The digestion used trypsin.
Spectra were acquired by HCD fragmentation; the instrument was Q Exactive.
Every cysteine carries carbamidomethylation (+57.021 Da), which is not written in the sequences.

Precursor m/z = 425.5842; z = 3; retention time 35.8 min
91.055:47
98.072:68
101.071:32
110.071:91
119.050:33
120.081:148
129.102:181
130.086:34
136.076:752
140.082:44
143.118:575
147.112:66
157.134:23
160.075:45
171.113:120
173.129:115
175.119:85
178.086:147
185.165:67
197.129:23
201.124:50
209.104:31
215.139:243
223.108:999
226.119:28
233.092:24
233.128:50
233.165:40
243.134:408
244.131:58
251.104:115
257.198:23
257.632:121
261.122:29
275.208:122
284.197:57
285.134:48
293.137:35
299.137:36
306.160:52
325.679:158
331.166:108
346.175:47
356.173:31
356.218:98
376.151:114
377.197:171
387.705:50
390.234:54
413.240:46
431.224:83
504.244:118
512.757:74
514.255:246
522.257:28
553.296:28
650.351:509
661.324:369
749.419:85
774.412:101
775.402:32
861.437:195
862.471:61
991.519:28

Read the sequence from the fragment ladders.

The precursor sits at m/z 425.5842 with charge 3+, so the neutral mass is 1273.731 Da.

Take water plus a proton (19.018) as the start and read the y series from the C-terminus:
y1 147.112: +128.094 = K
y2 275.208: +128.096 = K
y3 390.234: +115.026 = D
y4 553.296: +163.062 = Y
y5 650.351: +97.055 = P
y6 749.419: +99.068 = V
From the final y ion to the whole peptide (MH+): 525.32 = a stretch of undetermined residues

b series, N-terminal residue first, counted from a proton (1.007):
b2 171.113: +170.106 = perhaps A + V, or G + L/I (order unknown)
b3 284.197: +113.084 = L/I
b4 413.240: +129.043 = E

Given the precursor mass, the b ion at 413.240 and the y ion at 749.419 break bonds that are 113.09 apart: L/I

What the steps support is (170.106 Da)LELVPYDKK; they leave the rest open. I and L are not distinguished.

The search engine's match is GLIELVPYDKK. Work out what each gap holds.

170.106 Da is GL, whose residues add up to 170.106.
The peptide's calculated mass is 1273.728 Da.

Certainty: 0.99
Marked peaks:
129.10	y1-H2O
130.09	y1-NH3
136.08	imm. Y
143.12	a2
147.11	y1
171.11	b2
257.20	y2-H2O
275.21	y2
284.20	b3
325.68	y5^2
356.22	int LIE
376.15	int PYD
390.23	y3
413.24	b4
504.24	int PYDK
553.30	y4
650.35	y5
749.42	y6
Likely interfering peptide: SYYSIFHAMR, charge 3, m/z 425.54; its peaks: y1 175.12, b2 251.10, y2 306.16, y3 377.20, y4 514.26, y5 661.32, y6 774.41, y7 861.44